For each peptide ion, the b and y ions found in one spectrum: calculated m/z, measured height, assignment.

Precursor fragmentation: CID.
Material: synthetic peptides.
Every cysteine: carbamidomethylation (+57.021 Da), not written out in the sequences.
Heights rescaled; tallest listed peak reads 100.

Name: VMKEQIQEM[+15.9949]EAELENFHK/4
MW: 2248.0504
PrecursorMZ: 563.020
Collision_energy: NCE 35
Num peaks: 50
180.109 1 b3++
182.433 1 y4+++
216.124 1 y3++
225.447 1 y5+++
231.116 4 b2
263.141 1 y6+++
273.145 1 y4++
284.172 1 y2
306.156 1 y7+++
308.660 1 b5++
329.835 1 y8+++
337.666 1 y5++
359.211 1 b3
365.202 4 b6++
372.849 1 y9+++
394.208 4 y6++
429.231 6 b7++
431.240 3 y3
458.730 2 y7++
488.254 3 b4
493.752 4 b8++
494.248 4 y8++
545.256 21 y13+++
545.283 21 y4
567.270 1 b9++
587.942 2 y14+++
616.312 8 b5
630.956 1 y15+++
631.791 5 b10++
632.287 23 y10++
673.654 41 y16+++
674.326 100 y5
696.809 33 y11++
701.656 4 b17+++
717.335 58 y17+++
729.396 11 b6
731.831 7 b12++
760.838 22 y12++
787.410 4 y6
788.373 5 b13++
817.380 2 y13++
857.455 2 b7
881.409 1 y14++
916.452 4 y7
945.931 3 y15++
986.498 1 b8
987.489 1 y8
1075.498 1 y17++
1116.532 1 y9
1392.610 1 y11

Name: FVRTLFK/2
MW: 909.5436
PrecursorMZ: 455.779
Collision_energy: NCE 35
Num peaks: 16
147.113 11 y1
247.144 3 b2
254.660 1 y4++
294.181 16 y2
309.192 1 b5++
332.711 2 y5++
382.245 4 y6++
382.726 3 b6++
403.245 7 b3
407.265 2 y3
504.293 4 b4
508.313 4 y4
617.377 43 b5
664.414 19 y5
763.482 4 y6
764.445 100 b6

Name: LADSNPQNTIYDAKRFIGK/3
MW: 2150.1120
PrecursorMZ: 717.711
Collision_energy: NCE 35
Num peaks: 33
204.134 1 y2
300.155 2 b3
317.218 1 y3
387.187 1 b4
410.264 2 y7++
464.287 1 y4
501.230 4 b5
549.309 1 y9++
598.283 1 b6
605.851 1 y10++
620.388 1 y5
656.375 4 y11++
726.342 1 b7
748.483 1 y6
777.425 2 y13++
819.520 1 y7
825.952 100 y14++
840.385 1 b8
844.424 1 b15++
882.973 17 y15++
917.958 1 b16++
926.489 18 y16++
934.547 1 y8
941.432 1 b9
984.003 52 y17++
1003.010 1 b18++
1019.521 9 y18++
1054.516 1 b10
1097.610 1 y9
1210.694 1 y10
1217.580 1 b11
1311.742 1 y11
1332.607 1 b12

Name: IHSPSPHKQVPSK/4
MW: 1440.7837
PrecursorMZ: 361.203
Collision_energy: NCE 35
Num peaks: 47
117.576 1 y2++
126.079 1 b2++
147.113 5 y1
166.102 22 y3++
169.595 1 b3++
218.121 1 b4++
229.478 1 y6+++
234.145 21 y2
251.150 49 b2
261.637 6 b5++
275.164 1 y7+++
279.666 1 y5++
295.496 3 b8+++
307.515 18 y8+++
310.164 1 b6++
331.198 95 y3
336.526 1 y9+++
338.182 9 b3
343.713 11 y6++
368.877 12 y10+++
371.205 43 b10+++
378.693 3 b7++
397.888 100 y11+++
403.556 5 b11+++
412.243 15 y7++
430.266 4 y4
432.567 9 b12+++
435.235 3 b4
442.741 5 b8++
443.574 56 y12+++
460.769 52 y8++
504.285 13 y9++
506.770 6 b9++
522.267 4 b5
552.812 4 y10++
556.304 4 b10++
558.325 2 y5
596.328 1 y11++
604.830 1 b11++
619.320 1 b6
686.420 2 y6
756.379 1 b7
823.478 1 y7
884.474 1 b8
920.531 1 y8
1007.563 1 y9
1012.532 1 b9

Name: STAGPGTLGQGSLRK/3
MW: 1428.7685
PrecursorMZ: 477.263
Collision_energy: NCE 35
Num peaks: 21
147.113 1 y1
189.087 7 b2
252.169 1 y4++
260.124 1 b3
303.214 1 y2
317.146 1 b4
429.761 1 y8++
471.220 100 b6
480.285 1 y9++
503.330 1 y4
508.796 1 y10++
557.322 5 y11++
560.352 1 y5
572.267 1 b7
585.833 20 y12++
621.352 99 y13++
642.339 1 b14++
671.875 1 y14++
688.410 1 y6
742.373 1 b9
959.563 1 y9

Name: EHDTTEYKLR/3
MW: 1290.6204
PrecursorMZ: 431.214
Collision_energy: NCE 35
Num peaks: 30
134.058 1 b2++
144.605 1 y2++
175.119 3 y1
191.572 1 b3++
208.653 1 y3++
242.095 1 b4++
267.109 2 b2
288.203 20 y2
290.184 100 y4++
354.706 3 y5++
357.140 1 b6++
382.136 2 b3
405.229 17 y6++
416.298 16 y3
438.672 1 b7++
455.753 33 y7++
483.183 1 b4
502.720 1 b8++
513.267 98 y8++
559.262 1 b9++
579.361 15 y4
581.796 1 y9++
584.231 1 b5
708.404 3 y5
713.274 3 b6
809.452 1 y6
876.337 1 b7
910.499 1 y7
1004.432 1 b8
1025.526 1 y8

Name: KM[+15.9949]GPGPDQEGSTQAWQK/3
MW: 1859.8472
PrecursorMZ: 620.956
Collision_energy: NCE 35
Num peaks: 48
231.129 1 y3++
244.120 1 b5++
275.171 16 y2
276.138 11 b2
292.647 1 b6++
330.677 3 y5++
333.159 5 b3
350.160 11 b7++
381.201 12 y6++
414.189 20 b8++
424.717 11 y7++
430.212 3 b4
453.227 8 y8++
461.251 52 y3
487.233 13 b5
507.221 39 b10++
517.749 11 y9++
532.288 56 y4
550.737 26 b11++
581.778 14 y10++
584.286 10 b6
601.261 17 b12++
639.291 4 y11++
660.346 39 y5
665.291 37 b13++
687.818 10 y12++
699.313 34 b7
700.809 39 b14++
716.329 4 y13++
761.394 38 y6
764.855 11 y14++
793.849 60 b15++
827.372 18 b8
848.426 44 y7
857.878 100 b16++
866.883 4 y16++
905.448 78 y8
956.414 16 b9
1013.436 7 b10
1034.490 19 y9
1100.468 5 b11
1162.549 1 y10
1201.515 3 b12
1277.576 1 y11
1329.574 1 b13
1374.628 1 y12
1400.611 1 b14
1586.690 1 b15

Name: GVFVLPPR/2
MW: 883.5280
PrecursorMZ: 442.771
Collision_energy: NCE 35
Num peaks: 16
157.097 1 b2
175.119 1 y1
241.658 1 y4++
272.172 1 y2
291.192 1 y5++
304.166 10 b3
364.726 53 y6++
369.224 100 y3
403.234 33 b4
414.261 2 y7++
482.309 40 y4
516.318 86 b5
581.377 14 y5
613.371 1 b6
710.424 1 b7
728.445 6 y6

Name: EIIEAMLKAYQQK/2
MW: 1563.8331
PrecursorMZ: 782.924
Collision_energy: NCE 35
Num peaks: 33
243.134 12 b2
275.171 6 y2
356.218 6 b3
383.216 1 y6++
403.230 6 y3
464.762 1 b8++
485.261 7 b4
500.281 1 b9++
505.279 3 y8++
540.797 18 y9++
556.298 20 b5
566.293 39 y4
581.812 1 b10++
605.318 30 y10++
637.330 84 y5
645.842 1 b11++
661.860 85 y11++
687.338 36 b6
709.871 3 b12++
718.403 18 y12++
765.425 100 y6
800.422 20 b7
878.509 60 y7
928.517 4 b8
999.554 28 b9
1009.550 59 y8
1080.587 57 y9
1162.618 20 b10
1209.630 39 y10
1290.676 14 b11
1322.714 14 y11
1418.735 15 b12
1435.798 1 y12

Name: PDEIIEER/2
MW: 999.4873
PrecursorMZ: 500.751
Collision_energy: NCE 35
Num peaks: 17
175.119 6 y1
213.087 31 b2
273.648 1 y4++
304.162 49 y2
330.190 1 y5++
342.130 48 b3
394.711 1 y6++
433.204 47 y3
452.225 1 y7++
455.214 48 b4
546.288 100 y4
568.298 17 b5
659.372 51 y5
697.340 21 b6
788.415 76 y6
826.383 3 b7
903.442 35 y7

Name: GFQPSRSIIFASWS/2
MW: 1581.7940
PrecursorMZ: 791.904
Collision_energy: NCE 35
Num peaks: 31
292.129 9 y2
333.156 3 b3
379.161 10 y3
430.208 1 b4
437.233 6 b8++
450.198 9 y4
517.241 3 b5
567.309 12 b10++
577.304 1 y10++
597.267 29 y5
602.827 9 b11++
625.830 13 y11++
646.343 20 b12++
673.342 16 b6
689.859 10 y12++
710.351 16 y6
739.383 100 b13++
760.374 20 b7
763.394 55 y13++
823.435 1 y7
873.458 20 b8
910.467 2 y8
986.542 63 b9
1066.568 1 y9
1133.610 36 b10
1153.600 1 y10
1204.647 56 b11
1250.653 18 y11
1291.679 23 b12
1378.711 1 y12
1525.780 1 y13